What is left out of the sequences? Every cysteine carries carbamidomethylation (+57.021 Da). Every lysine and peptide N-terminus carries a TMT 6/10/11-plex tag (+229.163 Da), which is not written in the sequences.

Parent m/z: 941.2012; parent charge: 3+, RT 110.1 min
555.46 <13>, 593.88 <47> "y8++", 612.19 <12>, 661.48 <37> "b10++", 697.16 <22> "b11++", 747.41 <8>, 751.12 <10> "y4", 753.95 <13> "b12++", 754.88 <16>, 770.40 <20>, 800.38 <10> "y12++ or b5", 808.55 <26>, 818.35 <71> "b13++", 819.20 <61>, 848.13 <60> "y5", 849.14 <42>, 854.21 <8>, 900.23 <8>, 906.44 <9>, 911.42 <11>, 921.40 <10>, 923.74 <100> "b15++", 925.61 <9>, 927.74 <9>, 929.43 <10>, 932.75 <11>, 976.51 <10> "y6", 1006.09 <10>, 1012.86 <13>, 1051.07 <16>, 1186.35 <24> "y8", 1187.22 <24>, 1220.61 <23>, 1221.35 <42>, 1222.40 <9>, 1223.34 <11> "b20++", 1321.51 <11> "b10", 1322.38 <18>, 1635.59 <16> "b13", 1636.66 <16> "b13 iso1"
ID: IQESLPVIIVANEPLQPSQCK, probability 90%
Molecular formula: C120[13C]8H215N29[15N]2O37S
Matched intensity: 51%
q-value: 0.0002
Source protein: Protocadherin Fat 4 (Fat4, Q2PZL6)
Taxon: Mus musculus
Neutral mass: 2820.582 Da

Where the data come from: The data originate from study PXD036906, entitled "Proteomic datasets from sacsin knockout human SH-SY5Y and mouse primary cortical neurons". Biological source: Mus musculus. The proteins had been digested by trypsin. These are CID spectra. Expect fragment mass errors of up to 0.5 m/z.